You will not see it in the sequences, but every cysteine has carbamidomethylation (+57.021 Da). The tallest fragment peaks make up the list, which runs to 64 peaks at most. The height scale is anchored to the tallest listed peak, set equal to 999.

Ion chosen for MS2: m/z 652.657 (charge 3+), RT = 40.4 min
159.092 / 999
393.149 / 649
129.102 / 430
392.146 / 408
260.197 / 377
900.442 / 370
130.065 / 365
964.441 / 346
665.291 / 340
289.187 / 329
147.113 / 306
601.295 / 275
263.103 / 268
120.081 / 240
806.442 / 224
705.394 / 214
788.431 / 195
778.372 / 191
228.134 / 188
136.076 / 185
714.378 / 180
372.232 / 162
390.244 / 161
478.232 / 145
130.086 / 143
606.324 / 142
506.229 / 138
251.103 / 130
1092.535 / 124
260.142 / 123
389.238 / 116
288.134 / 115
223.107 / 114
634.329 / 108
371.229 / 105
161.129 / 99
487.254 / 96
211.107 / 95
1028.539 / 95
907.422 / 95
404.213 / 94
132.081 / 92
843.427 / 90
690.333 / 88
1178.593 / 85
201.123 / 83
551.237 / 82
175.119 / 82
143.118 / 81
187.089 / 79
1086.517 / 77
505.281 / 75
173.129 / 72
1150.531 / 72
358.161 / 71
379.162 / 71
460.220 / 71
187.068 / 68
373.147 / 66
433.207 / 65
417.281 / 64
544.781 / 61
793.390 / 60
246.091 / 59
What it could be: unassigned
Precursor neutral mass: 1954.949 Da

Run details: Recorded for this sample: organism: Metallosphaera javensis; material: whole cells; treatment: none (host monoculture). The digest was prepared with trypsin. The mass spectrometer used was Orbitrap Exploris 480, with HCD as the fragmentation method.